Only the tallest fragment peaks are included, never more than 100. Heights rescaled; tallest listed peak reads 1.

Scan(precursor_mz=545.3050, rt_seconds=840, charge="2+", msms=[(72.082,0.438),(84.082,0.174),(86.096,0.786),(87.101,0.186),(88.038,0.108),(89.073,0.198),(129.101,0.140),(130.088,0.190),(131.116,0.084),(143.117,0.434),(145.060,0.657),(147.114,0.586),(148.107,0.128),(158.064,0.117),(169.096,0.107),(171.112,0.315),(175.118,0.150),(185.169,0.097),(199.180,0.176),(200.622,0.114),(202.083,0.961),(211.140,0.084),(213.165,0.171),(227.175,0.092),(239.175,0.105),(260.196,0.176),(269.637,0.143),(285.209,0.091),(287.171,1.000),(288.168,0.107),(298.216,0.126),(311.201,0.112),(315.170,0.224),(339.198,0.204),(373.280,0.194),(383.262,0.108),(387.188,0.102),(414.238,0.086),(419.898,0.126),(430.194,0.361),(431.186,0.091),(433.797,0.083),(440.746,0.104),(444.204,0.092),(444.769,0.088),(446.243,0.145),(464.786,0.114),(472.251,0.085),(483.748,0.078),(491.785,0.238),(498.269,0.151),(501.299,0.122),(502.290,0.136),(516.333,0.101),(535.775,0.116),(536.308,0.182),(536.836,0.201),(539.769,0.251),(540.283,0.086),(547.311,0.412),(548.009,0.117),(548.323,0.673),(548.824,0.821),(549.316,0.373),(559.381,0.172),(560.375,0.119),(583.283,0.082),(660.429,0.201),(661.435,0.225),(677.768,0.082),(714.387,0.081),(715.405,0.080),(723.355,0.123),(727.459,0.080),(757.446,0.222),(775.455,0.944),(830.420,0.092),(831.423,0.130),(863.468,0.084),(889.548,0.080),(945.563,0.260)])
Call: SGGLDTSVILK
Posterior probability: 99%
Monoisotopic mass: 1088.6077 Da | Mass error: -11.3 ppm | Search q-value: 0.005 | Species: Pseudomonas putida | Measured neutral mass: 1088.595 Da
Matched peaks: a4+ 287.171 | b3+ 202.083 | y7+ 775.455 | imm(L/I) 86.096 | b2+ 145.060 | y1+ 147.114 | imm(V) 72.082 | b5+ 430.194 | y9+ 945.563 | b4+ 315.170 | y7-H2O+ 757.446 | y6+ 660.429 | y3+ 373.280 | y1-NH3+ 130.088 | imm(L/I) M+1 87.101 | precursor-H2O++ 536.308 | y2+ 260.196 | imm(K-NH3) 84.082 | y5+ 559.381 | y1-H2O+ 129.101 | imm(D) 88.038 | int GLDT 387.188 | b9+ 830.420 | y8++ 444.769

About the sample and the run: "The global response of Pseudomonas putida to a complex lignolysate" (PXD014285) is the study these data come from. The sample originates from Pseudomonas putida KT2440. Digestion was done with trypsin. Spectrometer: 6550 iFunnel Q-TOF LC/MS.